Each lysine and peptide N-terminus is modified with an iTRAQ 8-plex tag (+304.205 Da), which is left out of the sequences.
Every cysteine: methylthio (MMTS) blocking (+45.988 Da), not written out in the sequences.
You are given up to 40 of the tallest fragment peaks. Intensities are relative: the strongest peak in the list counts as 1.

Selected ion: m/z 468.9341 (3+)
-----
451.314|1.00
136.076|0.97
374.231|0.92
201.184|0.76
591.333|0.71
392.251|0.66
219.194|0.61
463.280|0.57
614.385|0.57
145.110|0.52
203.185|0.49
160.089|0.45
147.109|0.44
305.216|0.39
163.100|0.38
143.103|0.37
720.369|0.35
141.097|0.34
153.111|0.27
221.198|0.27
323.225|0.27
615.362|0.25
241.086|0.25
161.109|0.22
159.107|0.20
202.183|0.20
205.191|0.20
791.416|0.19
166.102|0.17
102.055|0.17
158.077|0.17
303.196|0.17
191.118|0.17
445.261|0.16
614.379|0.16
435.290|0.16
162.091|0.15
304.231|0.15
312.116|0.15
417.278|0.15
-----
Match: SAQEAYK [confident]
Mods: only the fixed ones
Elemental formula: C48[13C]14H101N15[15N]2O19
Precursor error: -4.6 ppm
Bond coverage: 6 of 6
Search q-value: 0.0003
From protein: ATP-dependent RNA helicase DDX18 (DDX18, Q9NVP1)
Position in protein: 578-584
Measured neutral mass: 1403.780 Da
Order not shown by the fragments: none
Labelled peaks:
- 102.055: Imm-E
- 136.076: Imm-Y
- 392.251: b1
- 435.290: a2
- 445.261: b2-H2O
- 451.314: y1
- 463.280: b2
- 591.333: b3
- 614.379: y2
- 720.369: b4
- 791.416: b5

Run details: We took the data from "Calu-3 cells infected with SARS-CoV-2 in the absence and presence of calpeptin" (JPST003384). Sample: Homo sapiens. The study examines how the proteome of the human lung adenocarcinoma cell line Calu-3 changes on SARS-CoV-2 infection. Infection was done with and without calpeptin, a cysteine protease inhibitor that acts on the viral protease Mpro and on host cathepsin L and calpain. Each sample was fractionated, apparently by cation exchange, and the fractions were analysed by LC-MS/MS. The sample: strain: Calu-3; material: cells. The digestion used trypsin. Spectra from TripleTOF 5600.